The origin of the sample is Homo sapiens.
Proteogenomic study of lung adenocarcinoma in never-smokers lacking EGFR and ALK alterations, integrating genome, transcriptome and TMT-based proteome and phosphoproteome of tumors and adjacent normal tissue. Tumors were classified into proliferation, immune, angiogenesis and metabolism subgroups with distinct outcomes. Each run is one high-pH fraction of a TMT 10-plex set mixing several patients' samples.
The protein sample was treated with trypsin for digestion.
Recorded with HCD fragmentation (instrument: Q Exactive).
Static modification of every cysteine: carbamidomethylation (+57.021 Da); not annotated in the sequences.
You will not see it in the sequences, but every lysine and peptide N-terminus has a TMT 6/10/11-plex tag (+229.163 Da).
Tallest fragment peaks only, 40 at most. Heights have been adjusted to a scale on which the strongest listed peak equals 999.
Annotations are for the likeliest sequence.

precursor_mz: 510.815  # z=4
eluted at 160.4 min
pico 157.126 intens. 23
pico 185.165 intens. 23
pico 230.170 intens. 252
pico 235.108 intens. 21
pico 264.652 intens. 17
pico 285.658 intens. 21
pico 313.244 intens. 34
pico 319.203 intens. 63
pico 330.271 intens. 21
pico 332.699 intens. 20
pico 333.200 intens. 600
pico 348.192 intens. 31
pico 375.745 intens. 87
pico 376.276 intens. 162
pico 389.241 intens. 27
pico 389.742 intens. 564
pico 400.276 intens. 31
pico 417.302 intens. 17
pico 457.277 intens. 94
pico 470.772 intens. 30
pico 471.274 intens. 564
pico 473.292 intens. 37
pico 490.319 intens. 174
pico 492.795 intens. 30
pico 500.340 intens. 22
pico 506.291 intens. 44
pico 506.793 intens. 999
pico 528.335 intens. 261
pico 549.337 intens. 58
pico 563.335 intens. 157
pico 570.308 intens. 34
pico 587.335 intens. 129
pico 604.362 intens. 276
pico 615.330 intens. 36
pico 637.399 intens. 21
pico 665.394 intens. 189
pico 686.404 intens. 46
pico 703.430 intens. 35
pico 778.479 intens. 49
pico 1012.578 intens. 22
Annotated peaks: 376.276 y1 +K, 490.319 y2 +N, 604.362 y3 +N, 703.430 y4 +V, 400.276 b2 +GL, 528.335 b3 +Q, 665.394 b4 +H, 333.200 b4(2+), 778.479 b5 +L, 389.742 b5(2+), 471.274 b6(2+) +Y, 1012.578 b7 +A, 506.793 b7(2+), 563.335 b8(2+) +L, 473.292 y2-17, 587.335 y3-17, 686.404 y4-17, 500.340 a3, 637.399 a4, 235.108 internal YA, 348.192 internal LYA, 230.170 cleaved tag
Plausible peptides:
#1 GLQHLYALVLVNNK (0.99)
PTMs: only the fixed ones
Elemental formula: C89[13C]8H160N22[15N]2O23
Calculated mass: 2039.2297 Da
Share of listed intensity explained: 87%
Organism: Homo sapiens
Observed mass: 2039.231 Da